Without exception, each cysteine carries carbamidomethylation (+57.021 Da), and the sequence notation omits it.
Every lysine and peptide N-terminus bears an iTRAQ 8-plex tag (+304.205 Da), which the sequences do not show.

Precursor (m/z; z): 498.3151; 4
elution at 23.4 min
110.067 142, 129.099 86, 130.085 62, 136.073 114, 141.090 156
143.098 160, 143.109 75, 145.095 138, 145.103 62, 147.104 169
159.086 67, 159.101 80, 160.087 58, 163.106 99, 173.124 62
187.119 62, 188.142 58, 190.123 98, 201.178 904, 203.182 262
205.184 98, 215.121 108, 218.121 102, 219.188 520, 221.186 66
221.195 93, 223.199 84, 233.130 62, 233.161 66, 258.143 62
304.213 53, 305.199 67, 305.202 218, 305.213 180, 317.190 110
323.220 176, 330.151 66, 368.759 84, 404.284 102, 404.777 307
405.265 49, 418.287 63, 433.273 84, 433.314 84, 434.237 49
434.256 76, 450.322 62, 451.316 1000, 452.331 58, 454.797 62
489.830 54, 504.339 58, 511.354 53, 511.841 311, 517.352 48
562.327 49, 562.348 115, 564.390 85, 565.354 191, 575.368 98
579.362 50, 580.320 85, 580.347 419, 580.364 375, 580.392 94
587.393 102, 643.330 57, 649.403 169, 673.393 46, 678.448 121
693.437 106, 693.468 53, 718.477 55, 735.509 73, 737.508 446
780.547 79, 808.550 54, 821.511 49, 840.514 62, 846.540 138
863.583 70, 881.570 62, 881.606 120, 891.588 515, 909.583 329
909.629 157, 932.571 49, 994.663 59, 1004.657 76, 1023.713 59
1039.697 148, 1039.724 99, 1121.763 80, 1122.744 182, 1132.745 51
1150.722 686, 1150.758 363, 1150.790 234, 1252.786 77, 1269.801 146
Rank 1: KATLQFLEK
Posterior probability: 99%
Lower-ranked matches: none close
Mods: only the fixed ones
Mass error: -3.9 ppm
Share of listed intensity explained: 34%
Precursor neutral mass: 1989.231 Da
Interpreted peaks:
  451.316 y1+
  891.588 b3-H2O+
  737.508 b1+
  580.364 y2+
  1150.758 b5+
  909.583 b3+
  511.841 b4++
  404.777 b2++
  1122.744 a5+
  305.213 intact tag
  649.403 b6++
  881.606 a3+
  562.348 y2-H2O+
  693.437 y3+
  780.547 a2+
  1004.657 b4-H2O+
  840.514 y4+
  808.550 b2+
  1132.745 b5-H2O+

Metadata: The sample was sourced from Arachis hypogaea. Sample conditions: run type: fraction series; material: shell; extract: high-pH reversed-phase peptide fraction; itraq channels: mixed treatment conditions. The digestion used trypsin. Acquired on TripleTOF 5600.